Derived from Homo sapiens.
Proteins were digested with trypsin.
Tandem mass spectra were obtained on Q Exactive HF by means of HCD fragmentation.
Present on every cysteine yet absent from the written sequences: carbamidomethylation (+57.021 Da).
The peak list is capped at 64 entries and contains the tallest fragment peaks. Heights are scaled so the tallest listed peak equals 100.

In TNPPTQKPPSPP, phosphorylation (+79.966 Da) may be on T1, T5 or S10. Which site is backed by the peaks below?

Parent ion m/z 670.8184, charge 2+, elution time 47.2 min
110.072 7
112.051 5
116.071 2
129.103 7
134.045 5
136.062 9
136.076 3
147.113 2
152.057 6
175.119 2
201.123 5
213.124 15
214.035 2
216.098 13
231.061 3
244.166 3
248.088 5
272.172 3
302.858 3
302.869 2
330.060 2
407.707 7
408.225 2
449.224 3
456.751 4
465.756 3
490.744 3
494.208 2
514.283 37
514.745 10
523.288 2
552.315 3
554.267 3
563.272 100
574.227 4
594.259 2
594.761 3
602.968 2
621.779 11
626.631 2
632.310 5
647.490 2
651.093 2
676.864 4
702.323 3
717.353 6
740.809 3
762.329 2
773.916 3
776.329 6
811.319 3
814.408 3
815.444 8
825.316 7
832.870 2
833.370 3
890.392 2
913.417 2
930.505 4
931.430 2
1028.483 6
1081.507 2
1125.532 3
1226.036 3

The evidence from y5 at 574.227 and y6 at 702.323 fits S10 and not T5. b2 at 216.098, y9^2+ at 514.745 and y10^2+ at 563.272: consistent with S10, not with T1. It is on S10, making the peptide TNPPTQKPPS(+79.97)PP.

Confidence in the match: firm
Assigned peaks:
y10^2+: 563.272
y10-98^2+: 514.283
y2: 213.124
b2: 216.098
y9^2+: 514.745
y9: 1028.483
y5: 574.227
y9-98: 930.505
y10: 1125.532
y10-18^2+: 554.267
y9-98^2+: 465.756
y6: 702.323
int(PPTQK): 552.315
y1: 116.071
y8: 931.430
y8-18: 913.417